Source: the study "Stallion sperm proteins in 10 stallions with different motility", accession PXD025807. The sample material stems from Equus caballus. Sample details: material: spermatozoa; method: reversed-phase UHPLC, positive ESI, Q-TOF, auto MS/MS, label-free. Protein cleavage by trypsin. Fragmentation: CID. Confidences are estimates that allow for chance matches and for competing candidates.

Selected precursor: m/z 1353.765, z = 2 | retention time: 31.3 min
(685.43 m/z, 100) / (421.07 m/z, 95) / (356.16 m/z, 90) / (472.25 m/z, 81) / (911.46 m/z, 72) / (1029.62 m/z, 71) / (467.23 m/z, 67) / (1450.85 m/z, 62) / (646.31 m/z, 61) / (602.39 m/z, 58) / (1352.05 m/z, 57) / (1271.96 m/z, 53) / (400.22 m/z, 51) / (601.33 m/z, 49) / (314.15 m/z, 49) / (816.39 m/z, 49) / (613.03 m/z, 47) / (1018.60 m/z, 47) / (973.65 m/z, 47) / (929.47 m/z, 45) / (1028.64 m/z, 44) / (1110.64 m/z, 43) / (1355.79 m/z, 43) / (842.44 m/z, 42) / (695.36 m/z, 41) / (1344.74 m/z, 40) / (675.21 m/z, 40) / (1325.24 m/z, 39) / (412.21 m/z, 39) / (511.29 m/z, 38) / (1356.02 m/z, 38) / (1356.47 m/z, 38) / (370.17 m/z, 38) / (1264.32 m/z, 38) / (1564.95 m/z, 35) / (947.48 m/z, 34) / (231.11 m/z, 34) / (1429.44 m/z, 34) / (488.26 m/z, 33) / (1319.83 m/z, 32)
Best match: MVTVGIASTSPVLPLPDVMLLARPTK (90%)
Modified residues: none | Molecular formula: C122H212N30O34S2 | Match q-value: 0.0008 | Observed mass: 2705.515 Da | Order not shown by the fragments: M1-V2, T3-G5, A7-S10, P11-L13, P14-D17, V18-L20, L21-K26
Fragment annotation: 685.43: y6; 1450.85: y13; 601.33: b6; 314.15: b3-H2O; 929.47: b10-H2O; 1028.64: y9; 842.44: b9-H2O; 1344.74: prec-H2O^2; 947.48: b10; 231.11: b2; 488.26: b5